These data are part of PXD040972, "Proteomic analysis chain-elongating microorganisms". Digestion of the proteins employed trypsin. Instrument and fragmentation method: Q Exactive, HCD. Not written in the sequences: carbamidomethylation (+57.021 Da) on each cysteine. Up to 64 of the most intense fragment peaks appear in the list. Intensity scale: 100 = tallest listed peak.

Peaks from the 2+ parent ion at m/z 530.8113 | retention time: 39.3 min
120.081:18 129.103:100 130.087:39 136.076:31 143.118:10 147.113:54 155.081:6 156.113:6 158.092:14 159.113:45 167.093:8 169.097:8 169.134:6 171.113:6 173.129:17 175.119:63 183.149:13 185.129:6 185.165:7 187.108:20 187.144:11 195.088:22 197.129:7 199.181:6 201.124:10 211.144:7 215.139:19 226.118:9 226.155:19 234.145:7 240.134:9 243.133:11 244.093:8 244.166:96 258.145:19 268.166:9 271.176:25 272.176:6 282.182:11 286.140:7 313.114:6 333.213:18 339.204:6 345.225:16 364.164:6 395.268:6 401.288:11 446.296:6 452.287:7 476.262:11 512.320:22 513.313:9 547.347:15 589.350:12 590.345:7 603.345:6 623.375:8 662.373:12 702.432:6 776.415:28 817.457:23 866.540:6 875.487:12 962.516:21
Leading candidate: HGPIALIDPK, probability 0.99
Mods: none; Chemical formula: C49H81N13O13; Error: +0.3 ppm; Matched intensity: 41%; Bonds covered: 6 of 9; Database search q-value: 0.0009; Observed mass: 1059.608 Da; Residues whose order the peaks leave open: H1-G2, P3-A5
Peak labels:
m/z 129.10: y1-H2O
m/z 130.09: y1-NH3
m/z 147.11: y1
m/z 167.09: a2
m/z 195.09: b2
m/z 226.16: y2-H2O
m/z 244.17: y2
m/z 268.17: int. GPI
m/z 282.18: int. PIA
m/z 339.20: int. GPIA
m/z 395.27: int. PIAL
m/z 476.26: b5
m/z 589.35: b6
m/z 623.38: int. PIALID
m/z 702.43: b7
m/z 817.46: b8
m/z 866.54: y8
Another precursor seems to contribute: VSVNDTISVK/2 at m/z 531.30, with b2 187.11, y3 333.21, y4 446.30, y5 547.35, y6 662.37, y7 776.42, y8 875.49, y9 962.52